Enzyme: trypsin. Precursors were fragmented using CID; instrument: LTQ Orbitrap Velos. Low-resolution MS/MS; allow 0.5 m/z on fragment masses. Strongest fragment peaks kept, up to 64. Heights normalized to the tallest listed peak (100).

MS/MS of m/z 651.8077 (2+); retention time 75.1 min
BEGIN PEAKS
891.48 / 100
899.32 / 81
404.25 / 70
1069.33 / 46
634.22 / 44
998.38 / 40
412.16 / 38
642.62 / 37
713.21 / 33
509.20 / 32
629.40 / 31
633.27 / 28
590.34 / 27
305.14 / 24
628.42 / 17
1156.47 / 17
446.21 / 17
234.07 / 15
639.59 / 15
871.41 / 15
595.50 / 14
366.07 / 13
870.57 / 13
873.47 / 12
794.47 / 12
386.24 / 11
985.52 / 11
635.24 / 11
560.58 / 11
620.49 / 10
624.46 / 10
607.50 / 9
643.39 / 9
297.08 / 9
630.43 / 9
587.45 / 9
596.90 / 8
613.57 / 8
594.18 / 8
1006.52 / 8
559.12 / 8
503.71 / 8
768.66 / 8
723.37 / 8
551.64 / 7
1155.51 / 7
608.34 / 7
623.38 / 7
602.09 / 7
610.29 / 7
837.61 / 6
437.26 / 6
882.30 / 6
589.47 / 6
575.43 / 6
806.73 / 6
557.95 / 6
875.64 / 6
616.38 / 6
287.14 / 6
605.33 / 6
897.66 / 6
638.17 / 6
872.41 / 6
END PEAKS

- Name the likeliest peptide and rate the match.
  (pyro)-QANDPFGWVASK, 0.99

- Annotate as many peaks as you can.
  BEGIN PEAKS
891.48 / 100 y8
899.32 / 81 b8
404.25 / 70 y4
1069.33 / 46 b10
634.22 / 44 n/a
998.38 / 40 b9
412.16 / 38 b4
642.62 / 37 parent-H2O 2+
713.21 / 33 b7
509.20 / 32 b5
629.40 / 31 n/a
633.27 / 28 n/a
590.34 / 27 y5
305.14 / 24 y3
628.42 / 17 n/a
1156.47 / 17 b11
446.21 / 17 y8 2+
234.07 / 15 y2
639.59 / 15 n/a
871.41 / 15 n/a
595.50 / 14 n/a
366.07 / 13 n/a
870.57 / 13 n/a
873.47 / 12 y8-H2O
794.47 / 12 y7
386.24 / 11 y4-H2O
985.52 / 11 n/a
635.24 / 11 n/a
560.58 / 11 n/a
620.49 / 10 n/a
624.46 / 10 n/a
607.50 / 9 n/a
643.39 / 9 n/a
297.08 / 9 b3
630.43 / 9 n/a
587.45 / 9 y11-H2O 2+
596.90 / 8 n/a
613.57 / 8 n/a
594.18 / 8 n/a
1006.52 / 8 y9
559.12 / 8 n/a
503.71 / 8 y9 2+
768.66 / 8 n/a
723.37 / 8 n/a
551.64 / 7 n/a
1155.51 / 7 n/a
608.34 / 7 n/a
623.38 / 7 n/a
602.09 / 7 n/a
610.29 / 7 n/a
837.61 / 6 n/a
437.26 / 6 y8-H2O 2+
882.30 / 6 b8-NH3
589.47 / 6 n/a
575.43 / 6 n/a
806.73 / 6 n/a
557.95 / 6 n/a
875.64 / 6 n/a
616.38 / 6 n/a
287.14 / 6 y3-H2O
605.33 / 6 n/a
897.66 / 6 n/a
638.17 / 6 b6-H2O
872.41 / 6 n/a
END PEAKS

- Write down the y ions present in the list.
  y2, y3, y4, y5, y7, y8 and y9.

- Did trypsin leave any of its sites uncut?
  None were missed.